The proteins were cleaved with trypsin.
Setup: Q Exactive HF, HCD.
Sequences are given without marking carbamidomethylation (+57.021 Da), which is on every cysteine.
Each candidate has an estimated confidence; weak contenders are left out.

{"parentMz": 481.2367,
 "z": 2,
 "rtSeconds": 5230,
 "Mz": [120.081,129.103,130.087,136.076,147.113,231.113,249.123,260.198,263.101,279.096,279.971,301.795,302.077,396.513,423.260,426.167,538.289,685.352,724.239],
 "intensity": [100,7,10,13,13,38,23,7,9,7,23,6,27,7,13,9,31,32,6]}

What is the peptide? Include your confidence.
  EFFDYLK [near certain]

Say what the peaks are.
120.081 → F immonium
685.352 → y5
538.289 → y4
249.123 → a2
147.113 → y1
423.260 → y3
136.076 → Y immonium
130.087 → y1-NH3
426.167 → int(FDY)
263.101 → int(FD)
129.103 → y1-H2O
279.096 → int(DY)
260.198 → y2

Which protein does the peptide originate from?
Alkaline phosphatase (BSQ50_03170, A0A3Q8D022, Liquorilactobacillus nagelii), residues 457 to 463; it is shared, with other genes numbering 1.

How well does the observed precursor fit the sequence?
The deviation from the calculated m/z of 481.2369 is -0.5 ppm.

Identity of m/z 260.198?
m/z 260.198 = y2; the last 2 residues (LK), charge 1+.